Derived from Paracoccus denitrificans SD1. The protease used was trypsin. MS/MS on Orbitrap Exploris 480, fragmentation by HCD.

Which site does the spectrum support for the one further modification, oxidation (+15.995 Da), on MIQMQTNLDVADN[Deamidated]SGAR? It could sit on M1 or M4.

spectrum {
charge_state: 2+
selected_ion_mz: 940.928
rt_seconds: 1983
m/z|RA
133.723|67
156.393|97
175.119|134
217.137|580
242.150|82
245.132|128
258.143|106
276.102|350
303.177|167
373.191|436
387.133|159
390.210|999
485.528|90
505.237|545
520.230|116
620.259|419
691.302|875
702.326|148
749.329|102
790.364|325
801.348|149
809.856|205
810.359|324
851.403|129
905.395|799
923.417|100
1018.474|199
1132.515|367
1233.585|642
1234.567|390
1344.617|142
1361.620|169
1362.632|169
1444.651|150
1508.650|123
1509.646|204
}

Site assignment: M4 (MIQM[Oxidation]QTNLDVADN[Deamidated]SGAR). b2 at 245.132, b3 at 373.191 and y14 at 1508.650 will fit M4 but will not fit M1.

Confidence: 99%
Annotated peaks: 175.119: y1; 217.137: a2; 242.150: internal-IQ; 245.132: b2; 276.102: internal-QM[Oxidation]; 303.177: y3; 373.191: b3; 390.210: y4; 505.237: y5; 520.230: b4; 620.259: y6; 691.302: y7; 749.329: b6; 790.364: y8; 809.856: y15-H2O(2+); 810.359: y15-NH3(2+); 905.395: y9; 1018.474: y10; 1132.515: y11; 1233.585: y12; 1344.617: y13-NH3; 1361.620: y13; 1362.632: y13+i; 1508.650: y14; 1509.646: y14+i